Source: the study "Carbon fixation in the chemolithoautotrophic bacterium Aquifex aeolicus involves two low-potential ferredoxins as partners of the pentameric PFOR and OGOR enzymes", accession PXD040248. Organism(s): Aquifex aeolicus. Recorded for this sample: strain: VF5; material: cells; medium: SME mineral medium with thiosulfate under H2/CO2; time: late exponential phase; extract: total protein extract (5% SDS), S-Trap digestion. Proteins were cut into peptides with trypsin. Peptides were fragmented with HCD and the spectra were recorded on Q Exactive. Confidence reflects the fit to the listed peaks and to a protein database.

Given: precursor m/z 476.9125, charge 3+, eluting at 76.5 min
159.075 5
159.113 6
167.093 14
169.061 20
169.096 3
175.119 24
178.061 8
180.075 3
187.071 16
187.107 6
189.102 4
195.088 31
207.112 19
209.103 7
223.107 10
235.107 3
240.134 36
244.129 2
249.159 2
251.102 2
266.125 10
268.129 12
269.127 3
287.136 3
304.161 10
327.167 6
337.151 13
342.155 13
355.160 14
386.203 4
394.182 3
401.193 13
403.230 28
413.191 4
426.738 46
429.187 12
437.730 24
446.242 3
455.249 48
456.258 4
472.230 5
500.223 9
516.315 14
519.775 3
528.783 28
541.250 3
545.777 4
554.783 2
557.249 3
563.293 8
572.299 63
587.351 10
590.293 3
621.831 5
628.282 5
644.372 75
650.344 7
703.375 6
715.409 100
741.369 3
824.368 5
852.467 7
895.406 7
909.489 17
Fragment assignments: 159.075 -> a2 | 159.113 -> int(VS-CO) | 167.093 -> int(GH-CO) | 169.061 -> b2-H2O | 169.096 -> int(VS-H2O) | 175.119 -> y1 | 187.071 -> b2 | 187.107 -> int(VS) | 195.088 -> int(GH) | 207.112 -> int(SF-CO) | 209.103 -> int(HA) | 235.107 -> int(SF) | 244.129 -> int(GVS) | 266.125 -> int(GHA) | 268.129 -> b3-H2O | 287.136 -> y2-NH3 | 304.161 -> y2 | 342.155 -> int(FGH) | 355.160 -> b4-H2O | 386.203 -> y3-NH3 | 403.230 -> y3 | 413.191 -> int(FGHA) | 426.738 -> y8++ | 429.187 -> int(SFGH) | 446.242 -> y9-H2O++ | 455.249 -> y9++ | 516.315 -> y4 | 519.775 -> y10-H2O++ | 528.783 -> y10++ | 563.293 -> b12++ | 572.299 -> y11++ | 587.351 -> y5 | 621.831 -> y12++ | 644.372 -> y6 | 650.344 -> y13++ | 715.409 -> y7 | 824.368 -> b9-H2O | 852.467 -> y8 | 895.406 -> b10-H2O | 909.489 -> y9
Rank 1: EGVSFGHAGAIVER (99%)
Theoretical neutral mass: 1427.7157 Da; Bonds covered: 13 of 13; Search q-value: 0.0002; Protein's organism: Aquifex aeolicus; Specificity: one end was not made by the enzyme